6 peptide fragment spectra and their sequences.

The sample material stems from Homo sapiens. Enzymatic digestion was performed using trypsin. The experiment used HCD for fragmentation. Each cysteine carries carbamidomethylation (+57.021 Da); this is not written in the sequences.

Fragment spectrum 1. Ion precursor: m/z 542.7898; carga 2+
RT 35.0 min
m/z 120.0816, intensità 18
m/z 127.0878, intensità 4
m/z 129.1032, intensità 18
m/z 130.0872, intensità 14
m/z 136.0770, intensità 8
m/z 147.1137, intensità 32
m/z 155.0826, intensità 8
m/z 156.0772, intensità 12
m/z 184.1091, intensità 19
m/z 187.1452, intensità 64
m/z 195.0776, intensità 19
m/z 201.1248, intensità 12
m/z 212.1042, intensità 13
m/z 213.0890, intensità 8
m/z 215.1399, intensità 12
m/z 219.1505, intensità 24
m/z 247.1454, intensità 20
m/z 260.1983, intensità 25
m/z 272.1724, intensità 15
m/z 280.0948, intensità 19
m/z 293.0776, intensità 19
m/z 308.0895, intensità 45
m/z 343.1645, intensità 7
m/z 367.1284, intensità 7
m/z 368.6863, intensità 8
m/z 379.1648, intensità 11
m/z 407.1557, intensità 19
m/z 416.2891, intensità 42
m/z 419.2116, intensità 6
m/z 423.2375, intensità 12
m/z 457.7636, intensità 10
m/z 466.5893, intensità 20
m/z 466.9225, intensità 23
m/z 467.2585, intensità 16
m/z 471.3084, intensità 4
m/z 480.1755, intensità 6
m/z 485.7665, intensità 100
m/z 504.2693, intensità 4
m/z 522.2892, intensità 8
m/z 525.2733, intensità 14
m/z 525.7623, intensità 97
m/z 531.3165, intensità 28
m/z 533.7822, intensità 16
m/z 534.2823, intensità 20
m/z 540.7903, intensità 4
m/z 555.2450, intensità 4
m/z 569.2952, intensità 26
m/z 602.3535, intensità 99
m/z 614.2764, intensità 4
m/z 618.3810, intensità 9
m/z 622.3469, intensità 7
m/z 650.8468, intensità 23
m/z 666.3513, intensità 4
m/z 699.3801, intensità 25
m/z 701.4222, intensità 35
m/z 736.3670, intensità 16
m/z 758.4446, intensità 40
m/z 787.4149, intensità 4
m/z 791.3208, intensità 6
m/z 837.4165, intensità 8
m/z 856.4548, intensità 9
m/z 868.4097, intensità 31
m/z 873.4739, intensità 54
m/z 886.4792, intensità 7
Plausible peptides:
1. NPN[Deamidated]GVADGVIK	99%
Share of listed intensity explained: 45%
Bonds covered: 9 of 10
Protein: Cyclin-dependent kinase-like 4 (CDKL4, Q5MAI5)
Peak assignments: 147.11 is y1; 260.20 is y2; 416.29 is y4; 531.32 is y5; 602.35 is y6; 701.42 is y7; 758.44 is y8; 873.47 is y9; 485.77 is y10^2; 212.10 is b2; 129.10 is y1-18; 130.09 is y1-17; 195.08 is b2-17; 367.13 is b4-17; 184.11 is a2; 533.78 is prec-18^2; 213.09 is internal PN[Deamidated]; 343.16 is internal N[Deamidated]GVA; 555.25 is internal PN[Deamidated]GVAD; 534.28 is prec-18^2 iso1

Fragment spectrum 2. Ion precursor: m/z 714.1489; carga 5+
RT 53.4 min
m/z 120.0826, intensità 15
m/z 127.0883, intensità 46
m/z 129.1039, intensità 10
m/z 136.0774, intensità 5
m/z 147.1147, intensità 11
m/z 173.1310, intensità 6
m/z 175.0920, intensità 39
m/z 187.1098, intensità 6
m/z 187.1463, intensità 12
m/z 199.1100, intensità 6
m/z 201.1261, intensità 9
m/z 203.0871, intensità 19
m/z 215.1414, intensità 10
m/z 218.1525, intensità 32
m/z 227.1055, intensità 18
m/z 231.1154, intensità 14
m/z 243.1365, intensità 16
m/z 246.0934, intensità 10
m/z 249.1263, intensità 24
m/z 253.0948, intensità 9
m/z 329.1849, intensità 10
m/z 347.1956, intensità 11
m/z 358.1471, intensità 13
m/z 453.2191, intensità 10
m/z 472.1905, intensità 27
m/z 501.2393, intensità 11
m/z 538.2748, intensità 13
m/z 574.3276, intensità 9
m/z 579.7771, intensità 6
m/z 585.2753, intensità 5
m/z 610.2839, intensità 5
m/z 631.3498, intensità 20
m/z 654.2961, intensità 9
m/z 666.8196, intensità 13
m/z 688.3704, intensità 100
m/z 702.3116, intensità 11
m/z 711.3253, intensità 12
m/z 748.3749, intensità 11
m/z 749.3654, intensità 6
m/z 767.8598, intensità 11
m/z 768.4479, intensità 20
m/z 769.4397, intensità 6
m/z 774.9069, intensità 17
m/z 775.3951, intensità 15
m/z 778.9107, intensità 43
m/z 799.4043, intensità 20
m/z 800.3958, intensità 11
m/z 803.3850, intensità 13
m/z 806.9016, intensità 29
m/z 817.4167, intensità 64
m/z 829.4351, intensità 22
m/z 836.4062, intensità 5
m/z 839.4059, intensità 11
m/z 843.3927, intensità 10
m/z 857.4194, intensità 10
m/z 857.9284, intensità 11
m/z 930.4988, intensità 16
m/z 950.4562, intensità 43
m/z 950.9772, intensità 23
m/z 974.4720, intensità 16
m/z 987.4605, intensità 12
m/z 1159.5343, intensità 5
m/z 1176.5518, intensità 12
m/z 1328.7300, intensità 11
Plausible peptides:
1. [Acetyl]-AMTVDREFPEMNLESVTPMTLTTLEGGNLEAK	90%
Share of listed intensity explained: 43%
Bonds covered: 8 of 31
Protein: Lipocalin-1 (LCN1, P31025)
Peak assignments: 147.11 is y1; 218.15 is y2; 347.20 is y3; 574.33 is y5; 631.35 is y6; 688.37 is y7; 817.42 is y8; 930.50 is y9; 129.10 is y1-18; 201.13 is y2-17; 329.18 is y3-18; 799.40 is y8-18; 800.40 is y8-17; 1328.73 is y13-18; 778.91 is y15-18^2; 829.44 is y16-18^2; 358.15 is internal PEM; 472.19 is internal PEMN; 585.28 is internal PEMNL; 120.08 is imm. F

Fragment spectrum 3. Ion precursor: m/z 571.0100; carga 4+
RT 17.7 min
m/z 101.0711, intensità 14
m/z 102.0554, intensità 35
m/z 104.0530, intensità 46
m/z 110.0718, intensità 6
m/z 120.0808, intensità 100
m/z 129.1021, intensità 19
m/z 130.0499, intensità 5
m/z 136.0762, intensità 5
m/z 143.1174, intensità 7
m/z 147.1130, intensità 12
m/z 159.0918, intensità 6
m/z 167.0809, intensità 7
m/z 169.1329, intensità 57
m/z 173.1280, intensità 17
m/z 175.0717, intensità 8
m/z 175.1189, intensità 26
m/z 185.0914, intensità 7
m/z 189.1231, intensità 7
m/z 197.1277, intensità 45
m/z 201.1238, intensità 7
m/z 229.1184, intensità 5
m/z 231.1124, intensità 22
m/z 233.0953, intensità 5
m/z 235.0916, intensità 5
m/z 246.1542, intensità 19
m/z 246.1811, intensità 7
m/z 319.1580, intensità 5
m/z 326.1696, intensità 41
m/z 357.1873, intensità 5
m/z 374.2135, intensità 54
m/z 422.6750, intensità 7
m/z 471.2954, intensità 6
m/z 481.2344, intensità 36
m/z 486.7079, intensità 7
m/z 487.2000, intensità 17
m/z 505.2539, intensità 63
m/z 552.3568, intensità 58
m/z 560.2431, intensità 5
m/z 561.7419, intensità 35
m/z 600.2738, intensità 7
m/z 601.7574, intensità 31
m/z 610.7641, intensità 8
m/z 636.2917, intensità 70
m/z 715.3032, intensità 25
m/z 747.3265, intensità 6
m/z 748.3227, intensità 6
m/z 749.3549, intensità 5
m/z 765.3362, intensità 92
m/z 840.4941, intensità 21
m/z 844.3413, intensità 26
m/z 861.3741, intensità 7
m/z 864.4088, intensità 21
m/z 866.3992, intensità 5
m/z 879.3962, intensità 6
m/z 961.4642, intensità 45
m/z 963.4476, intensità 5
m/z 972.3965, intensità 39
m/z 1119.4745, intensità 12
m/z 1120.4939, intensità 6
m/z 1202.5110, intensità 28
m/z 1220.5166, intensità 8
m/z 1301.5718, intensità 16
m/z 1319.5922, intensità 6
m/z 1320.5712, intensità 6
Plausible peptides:
1. DSFHLDEQFTVPVEMMQAR via the M+1 peak	90%
Share of listed intensity explained: 81%
Bonds covered: 15 of 18
Protein: Alpha-2-antiplasmin (SERPINF2, P08697)
Peak assignments: 175.12 is y1; 246.15 is y2; 374.21 is y3; 505.25 is y4; 636.29 is y5; 765.34 is y6; 864.41 is y7; 961.46 is y8; 481.23 is y8^2; 487.20 is b4; 600.27 is b5; 715.30 is b6; 844.34 is b7; 422.68 is b7^2; 972.40 is b8; 486.71 is b8^2; 1119.47 is b9; 560.24 is b9^2; 1220.52 is b10; 610.76 is b10^2; 1319.59 is b11; 357.19 is y3-17; 747.33 is y6-18; 748.32 is y6-17; 235.09 is b4-18^2; 1202.51 is b10-18; 601.76 is b10-18^2; 1301.57 is b11-18; 749.35 is b13-18^2; 879.40 is b15-18^2; 175.07 is a2; 169.13 is internal VP-28; 173.13 is internal TV-28; 197.13 is internal VP; 201.12 is internal TV; 229.12 is internal LD; 326.17 is internal PVE; 101.07 is imm. Q; 102.06 is imm. E; 104.05 is imm. M; 110.07 is imm. H; 120.08 is imm. F

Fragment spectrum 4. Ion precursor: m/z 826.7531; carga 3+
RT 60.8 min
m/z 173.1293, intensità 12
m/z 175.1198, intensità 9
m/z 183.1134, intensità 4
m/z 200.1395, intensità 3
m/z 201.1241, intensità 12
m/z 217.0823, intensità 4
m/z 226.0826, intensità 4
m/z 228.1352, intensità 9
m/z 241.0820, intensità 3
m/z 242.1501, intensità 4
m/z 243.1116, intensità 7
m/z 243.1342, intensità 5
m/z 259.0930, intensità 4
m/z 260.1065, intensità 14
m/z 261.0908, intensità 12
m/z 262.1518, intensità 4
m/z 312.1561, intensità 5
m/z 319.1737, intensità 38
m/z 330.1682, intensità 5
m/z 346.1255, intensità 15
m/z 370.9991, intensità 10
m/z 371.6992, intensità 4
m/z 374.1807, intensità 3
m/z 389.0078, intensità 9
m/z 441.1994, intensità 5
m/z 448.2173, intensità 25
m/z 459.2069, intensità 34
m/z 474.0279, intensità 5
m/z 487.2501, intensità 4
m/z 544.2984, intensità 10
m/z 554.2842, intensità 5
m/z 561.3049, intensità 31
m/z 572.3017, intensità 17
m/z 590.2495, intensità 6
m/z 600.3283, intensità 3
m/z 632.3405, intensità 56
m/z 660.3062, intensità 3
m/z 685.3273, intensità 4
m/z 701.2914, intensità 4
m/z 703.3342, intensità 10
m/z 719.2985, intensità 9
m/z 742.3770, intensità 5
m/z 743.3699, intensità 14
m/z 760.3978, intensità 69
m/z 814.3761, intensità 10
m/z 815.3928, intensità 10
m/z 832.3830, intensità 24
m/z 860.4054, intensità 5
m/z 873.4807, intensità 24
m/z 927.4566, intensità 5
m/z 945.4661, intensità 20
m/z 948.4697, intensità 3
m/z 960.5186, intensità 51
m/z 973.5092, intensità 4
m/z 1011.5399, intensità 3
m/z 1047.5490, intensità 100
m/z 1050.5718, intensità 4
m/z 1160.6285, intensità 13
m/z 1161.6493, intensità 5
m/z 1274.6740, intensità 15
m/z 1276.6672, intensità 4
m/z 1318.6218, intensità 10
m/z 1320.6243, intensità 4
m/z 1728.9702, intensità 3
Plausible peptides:
1. LSEEIMEIMQNLSSIQALEGSR	99%
Share of listed intensity explained: 87%
Bonds covered: 19 of 21
Protein: Centromere protein R (ITGB3BP, Q13352)
Peak assignments: 175.12 is y1; 262.15 is y2; 319.17 is y3; 448.22 is y4; 561.30 is y5; 632.34 is y6; 760.40 is y7; 873.48 is y8; 960.52 is y9; 1047.55 is y10; 1160.63 is y11; 1274.67 is y12; 201.12 is b2; 330.17 is b3; 459.21 is b4; 572.30 is b5; 703.33 is b6; 832.38 is b7; 945.47 is b8; 1318.62 is b11; 743.37 is y7-17; 371.70 is y7-18^2; 183.11 is b2-18; 312.16 is b3-18; 441.20 is b4-18; 554.28 is b5-18; 685.33 is b6-18; 814.38 is b7-18; 927.46 is b8-18; 173.13 is a2; 544.30 is a5; 200.14 is internal NL-28; 217.08 is internal SE; 228.14 is internal NL; 241.08 is internal EE-18; 242.15 is internal IQ; 243.11 is internal QN; 243.13 is internal EI; 259.09 is internal EE; 260.11 is internal MQ; 261.09 is internal ME; 346.13 is internal SEE

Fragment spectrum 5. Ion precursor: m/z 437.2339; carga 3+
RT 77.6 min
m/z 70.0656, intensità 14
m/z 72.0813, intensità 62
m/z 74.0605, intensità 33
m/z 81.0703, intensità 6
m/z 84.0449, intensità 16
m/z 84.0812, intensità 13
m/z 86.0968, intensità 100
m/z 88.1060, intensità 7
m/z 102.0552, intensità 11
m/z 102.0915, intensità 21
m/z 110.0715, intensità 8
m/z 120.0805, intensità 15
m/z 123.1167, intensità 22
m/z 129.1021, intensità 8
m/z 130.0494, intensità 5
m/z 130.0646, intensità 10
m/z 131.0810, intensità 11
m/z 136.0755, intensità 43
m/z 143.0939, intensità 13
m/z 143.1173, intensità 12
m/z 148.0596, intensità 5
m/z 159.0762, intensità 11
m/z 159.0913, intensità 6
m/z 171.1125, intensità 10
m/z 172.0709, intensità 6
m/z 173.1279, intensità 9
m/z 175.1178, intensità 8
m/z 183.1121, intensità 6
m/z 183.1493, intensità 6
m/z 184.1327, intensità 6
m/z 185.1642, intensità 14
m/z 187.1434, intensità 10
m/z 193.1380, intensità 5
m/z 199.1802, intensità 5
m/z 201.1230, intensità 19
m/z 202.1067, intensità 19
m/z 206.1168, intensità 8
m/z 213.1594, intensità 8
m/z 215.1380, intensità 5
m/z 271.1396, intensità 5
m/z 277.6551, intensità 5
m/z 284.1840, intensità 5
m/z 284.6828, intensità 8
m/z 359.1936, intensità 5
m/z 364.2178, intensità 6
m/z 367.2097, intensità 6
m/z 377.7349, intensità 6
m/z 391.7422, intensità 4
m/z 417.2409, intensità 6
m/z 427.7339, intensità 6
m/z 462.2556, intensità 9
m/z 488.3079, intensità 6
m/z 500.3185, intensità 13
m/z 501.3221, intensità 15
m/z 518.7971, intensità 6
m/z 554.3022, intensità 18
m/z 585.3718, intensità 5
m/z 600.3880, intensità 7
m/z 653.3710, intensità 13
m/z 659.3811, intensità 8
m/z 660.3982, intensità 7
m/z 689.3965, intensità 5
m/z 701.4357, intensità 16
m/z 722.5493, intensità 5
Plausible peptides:
1. TGN[Deamidated]LGNVVHIER	98%
Share of listed intensity explained: 41%
Bonds covered: 7 of 11
Protein: Ribosomal protein eL22-like (RPL22L1, Q6P5R6)
Peak assignments: 175.12 is y1; 417.24 is y3; 554.30 is y4; 277.66 is y4^2; 653.37 is y5; 462.26 is y8^2; 518.80 is y9^2; 159.08 is b2; 74.06 is a1; 131.08 is a2; 271.14 is internal GNV; 72.08 is imm. V; 84.04 is imm. E-18; 86.10 is imm. L/I; 102.06 is imm. E; 110.07 is imm. H

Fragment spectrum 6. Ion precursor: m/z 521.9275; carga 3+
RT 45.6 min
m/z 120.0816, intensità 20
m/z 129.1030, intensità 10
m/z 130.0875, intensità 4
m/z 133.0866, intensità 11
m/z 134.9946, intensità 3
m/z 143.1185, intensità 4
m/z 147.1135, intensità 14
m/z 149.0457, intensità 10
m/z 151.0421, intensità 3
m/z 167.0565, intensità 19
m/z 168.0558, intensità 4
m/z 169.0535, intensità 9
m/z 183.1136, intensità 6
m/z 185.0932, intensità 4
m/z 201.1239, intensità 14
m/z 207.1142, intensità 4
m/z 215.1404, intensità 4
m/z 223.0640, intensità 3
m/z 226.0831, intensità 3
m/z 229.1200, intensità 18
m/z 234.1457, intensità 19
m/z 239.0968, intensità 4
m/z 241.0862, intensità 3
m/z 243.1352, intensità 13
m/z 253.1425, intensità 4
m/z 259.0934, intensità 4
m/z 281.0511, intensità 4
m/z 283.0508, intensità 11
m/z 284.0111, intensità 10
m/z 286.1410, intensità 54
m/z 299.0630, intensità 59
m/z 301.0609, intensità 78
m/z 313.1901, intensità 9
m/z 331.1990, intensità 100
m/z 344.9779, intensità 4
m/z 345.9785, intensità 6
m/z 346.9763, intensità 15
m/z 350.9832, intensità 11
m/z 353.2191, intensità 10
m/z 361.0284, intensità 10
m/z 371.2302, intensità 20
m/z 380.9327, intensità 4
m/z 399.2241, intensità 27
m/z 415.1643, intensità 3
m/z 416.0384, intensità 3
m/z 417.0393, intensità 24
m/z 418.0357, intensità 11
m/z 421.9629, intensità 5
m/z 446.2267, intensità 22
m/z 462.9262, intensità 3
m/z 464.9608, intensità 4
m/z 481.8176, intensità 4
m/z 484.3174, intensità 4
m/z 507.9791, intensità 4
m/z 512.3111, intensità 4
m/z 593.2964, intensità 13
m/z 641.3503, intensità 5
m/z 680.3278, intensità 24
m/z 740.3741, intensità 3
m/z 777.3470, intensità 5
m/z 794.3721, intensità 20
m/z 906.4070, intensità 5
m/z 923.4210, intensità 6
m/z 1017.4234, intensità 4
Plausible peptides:
1. LDGLLEENSFDPSK	99%
Share of listed intensity explained: 53%
Bonds covered: 12 of 13
Protein: Centromere protein R (ITGB3BP, Q13352)
Peak assignments: 147.11 is y1; 234.15 is y2; 331.20 is y3; 446.23 is y4; 593.30 is y5; 680.33 is y6; 794.37 is y7; 923.42 is y8; 229.12 is b2; 286.14 is b3; 399.22 is b4; 512.31 is b5; 641.35 is b6; 129.10 is y1-18; 130.09 is y1-17; 313.19 is y3-18; 777.35 is y7-17; 201.12 is a2; 371.23 is a4; 484.32 is a5; 185.09 is internal PS; 215.14 is internal LE-28; 243.14 is internal LE; 259.09 is internal EE; 120.08 is imm. F